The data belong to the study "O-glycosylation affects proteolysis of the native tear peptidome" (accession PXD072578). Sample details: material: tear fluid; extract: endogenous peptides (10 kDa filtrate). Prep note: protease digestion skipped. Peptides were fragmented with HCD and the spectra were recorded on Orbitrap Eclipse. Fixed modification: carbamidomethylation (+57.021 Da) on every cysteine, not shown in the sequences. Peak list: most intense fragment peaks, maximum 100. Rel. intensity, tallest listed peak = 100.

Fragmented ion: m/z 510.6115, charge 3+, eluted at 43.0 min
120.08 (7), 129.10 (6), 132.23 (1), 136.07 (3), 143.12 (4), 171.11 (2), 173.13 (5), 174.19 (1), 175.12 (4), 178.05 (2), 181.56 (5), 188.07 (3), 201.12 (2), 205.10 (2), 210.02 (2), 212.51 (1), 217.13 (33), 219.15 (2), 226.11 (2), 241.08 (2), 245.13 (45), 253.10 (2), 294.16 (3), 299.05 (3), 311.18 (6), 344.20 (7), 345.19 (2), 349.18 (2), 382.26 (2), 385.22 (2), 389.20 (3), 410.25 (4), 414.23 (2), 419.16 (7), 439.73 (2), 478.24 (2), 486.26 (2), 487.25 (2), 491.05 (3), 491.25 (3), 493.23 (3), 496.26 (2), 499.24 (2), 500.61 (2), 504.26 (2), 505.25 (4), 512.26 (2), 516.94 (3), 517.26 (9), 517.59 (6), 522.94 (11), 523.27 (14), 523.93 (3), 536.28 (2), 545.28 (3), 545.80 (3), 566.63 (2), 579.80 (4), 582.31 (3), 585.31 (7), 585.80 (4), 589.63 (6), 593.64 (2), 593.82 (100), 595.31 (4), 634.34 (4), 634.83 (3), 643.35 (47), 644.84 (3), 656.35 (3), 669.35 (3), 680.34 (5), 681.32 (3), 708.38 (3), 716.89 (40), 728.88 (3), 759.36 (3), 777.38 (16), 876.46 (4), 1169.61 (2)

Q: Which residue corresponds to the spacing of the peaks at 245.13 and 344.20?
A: The distance between the peaks is 99.07, which fits the residue mass of valine (V), 99.07.

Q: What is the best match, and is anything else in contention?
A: PFVPGRVPPSSFSR
Certainty: very strong
Not ruled out: none in contention

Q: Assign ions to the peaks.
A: immonium F = 120.08 | y1 = 175.12 | a2 = 217.13 | b2 = 245.13 | internal PGR = 311.18 | b3 = 344.20 | y7 2+ = 389.20 | y4-H2O = 478.24 | y4 = 496.26 | y10-H2O 2+ = 536.28 | y10 2+ = 545.28 | y11-NH3 2+ = 585.31 | y11 2+ = 593.82 | y12-H2O 2+ = 634.34 | b12 2+ = 634.83 | y12 2+ = 643.35 | b13-H2O 2+ = 669.35 | y6 = 680.34 | y13-NH3 2+ = 708.38 | y13 2+ = 716.89 | y7-H2O = 759.36 | y7 = 777.38 | y8 = 876.46 | y11-NH3 = 1169.61

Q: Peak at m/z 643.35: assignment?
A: The peak at m/z 643.35 is the ion y12 2+, which here means the last 12 residues (VPGRVPPSSFSR), charge 2+.

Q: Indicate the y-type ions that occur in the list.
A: y1, y4, y6, y7, y8, y10, y11, y12 and y13.